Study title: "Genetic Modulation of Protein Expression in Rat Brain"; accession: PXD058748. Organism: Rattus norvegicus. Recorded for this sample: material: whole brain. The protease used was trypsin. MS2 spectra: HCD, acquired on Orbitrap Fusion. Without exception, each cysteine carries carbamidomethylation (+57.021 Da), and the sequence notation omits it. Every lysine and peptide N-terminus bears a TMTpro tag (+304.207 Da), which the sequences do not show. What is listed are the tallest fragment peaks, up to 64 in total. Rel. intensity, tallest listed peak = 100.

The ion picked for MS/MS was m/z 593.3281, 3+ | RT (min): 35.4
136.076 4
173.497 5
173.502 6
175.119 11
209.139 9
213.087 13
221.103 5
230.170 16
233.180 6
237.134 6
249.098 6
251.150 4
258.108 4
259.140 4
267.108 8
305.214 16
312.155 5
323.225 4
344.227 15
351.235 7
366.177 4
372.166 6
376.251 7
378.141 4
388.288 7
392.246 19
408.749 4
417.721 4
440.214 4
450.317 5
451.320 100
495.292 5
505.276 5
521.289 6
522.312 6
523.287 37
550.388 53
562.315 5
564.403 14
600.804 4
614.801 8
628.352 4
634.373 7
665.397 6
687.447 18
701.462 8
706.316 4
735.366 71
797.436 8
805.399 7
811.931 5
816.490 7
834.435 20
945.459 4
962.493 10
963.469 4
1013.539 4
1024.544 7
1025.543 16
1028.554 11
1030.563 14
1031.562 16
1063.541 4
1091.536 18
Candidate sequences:
1) MSYLYDHLK 90%
PTMs: only the fixed ones
Molecular formula: C70[13C]14H130N14[15N]4O21S
Monoisotopic mass: 1776.9730 Da
Backbone bonds with an ion: 5 of 8
Source protein: Uncharacterized protein (C14h5orf52, A6IKD0)
Position in protein: 128-136
Protein's organism: Rattus norvegicus
Order not fixed by the main ion series: M1-S2, Y3-Y5
Ions assigned: 451.320 [y1] | 523.287 [b2] | 305.214 [cleaved tag] | 564.403 [y2] | 962.493 [b5] | 701.462 [y3] | 816.490 [y4] | 351.235 [y3++] | 505.276 [b2-H2O] | 495.292 [a2] | 628.352 [y7++] | 136.076 [imm(Y)] | 366.177 [internal-DHL] | 408.749 [y4++]